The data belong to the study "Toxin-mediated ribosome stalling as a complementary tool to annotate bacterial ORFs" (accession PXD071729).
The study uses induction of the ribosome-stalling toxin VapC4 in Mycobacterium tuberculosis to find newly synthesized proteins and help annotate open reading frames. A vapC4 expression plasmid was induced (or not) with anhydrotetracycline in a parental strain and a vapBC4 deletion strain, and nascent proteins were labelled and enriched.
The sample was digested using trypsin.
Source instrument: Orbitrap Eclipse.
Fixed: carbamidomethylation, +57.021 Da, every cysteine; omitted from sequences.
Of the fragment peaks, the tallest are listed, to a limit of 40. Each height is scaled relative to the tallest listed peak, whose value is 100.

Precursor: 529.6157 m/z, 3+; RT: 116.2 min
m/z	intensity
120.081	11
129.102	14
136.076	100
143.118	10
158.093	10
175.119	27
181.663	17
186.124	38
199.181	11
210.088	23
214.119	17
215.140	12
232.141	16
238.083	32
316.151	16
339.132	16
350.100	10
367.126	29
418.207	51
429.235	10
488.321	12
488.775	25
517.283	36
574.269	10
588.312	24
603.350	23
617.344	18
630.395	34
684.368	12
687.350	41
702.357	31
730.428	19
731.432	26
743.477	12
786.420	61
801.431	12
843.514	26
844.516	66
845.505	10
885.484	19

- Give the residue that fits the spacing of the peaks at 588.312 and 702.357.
  Difference 114.045, in line with asparagine (N) (residue mass 114.043).

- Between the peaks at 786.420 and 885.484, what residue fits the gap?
  A residue mass of 99.068, that of valine (V), matches the observed gap of 99.064.

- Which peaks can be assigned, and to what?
  m/z 158.093: y(1)-NH3
m/z 175.119: y(1)
m/z 186.124: b(2)
m/z 232.141: y(2)
m/z 418.207: y(4)
m/z 574.269: b(5)
m/z 588.312: y(6)
m/z 687.350: b(6)
m/z 702.357: y(7)
m/z 786.420: b(7)
m/z 801.431: y(8)
m/z 885.484: b(8)

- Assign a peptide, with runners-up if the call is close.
  1. KGCDLLVVNAVGEGR (prob. 99%)

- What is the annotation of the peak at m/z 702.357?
  The signal at m/z 702.357 corresponds to y(7), namely the last 7 residues (NAVGEGR), charge 1+.

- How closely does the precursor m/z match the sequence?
  m/z (calc) = 529.6155; error = +0.4 ppm.